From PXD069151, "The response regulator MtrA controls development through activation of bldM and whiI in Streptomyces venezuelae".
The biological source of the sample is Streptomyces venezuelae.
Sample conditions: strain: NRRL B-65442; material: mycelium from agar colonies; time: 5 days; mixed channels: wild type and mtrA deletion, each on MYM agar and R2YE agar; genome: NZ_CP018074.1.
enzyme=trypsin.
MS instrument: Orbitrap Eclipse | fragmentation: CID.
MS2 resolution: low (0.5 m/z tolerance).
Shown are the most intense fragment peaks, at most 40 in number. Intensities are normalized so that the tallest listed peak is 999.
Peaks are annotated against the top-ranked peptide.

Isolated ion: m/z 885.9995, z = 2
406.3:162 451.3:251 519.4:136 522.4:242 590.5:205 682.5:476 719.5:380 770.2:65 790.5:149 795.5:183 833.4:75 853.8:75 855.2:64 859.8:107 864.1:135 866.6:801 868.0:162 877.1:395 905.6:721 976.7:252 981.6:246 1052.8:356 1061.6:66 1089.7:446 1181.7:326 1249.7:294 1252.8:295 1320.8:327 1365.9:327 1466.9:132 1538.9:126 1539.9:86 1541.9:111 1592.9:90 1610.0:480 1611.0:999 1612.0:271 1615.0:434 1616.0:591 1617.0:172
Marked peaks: [(451.3, "y1"), (522.4, "y2"), (682.5, "y3"), (795.5, "y4"), (866.6, "y5"), (981.6, "y6"), (1052.8, "y7"), (1181.7, "y8"), (1252.8, "y9"), (1365.9, "y10"), (406.3, "b1"), (519.4, "b2"), (590.5, "b3"), (719.5, "b4"), (790.5, "b5"), (905.6, "b6"), (976.7, "b7"), (1089.7, "b8"), (1249.7, "b9"), (1320.8, "b10"), (1061.6, "a8"), (877.1, "precursor-18(2+)")]
ID: (+304.21)-TLAEADAIC(+57.02)AK(+304.21) - 70%; else (+304.21)-TLAEADALC(+57.02)AK(+304.21) - 30%
I/L variants: identical fragment masses.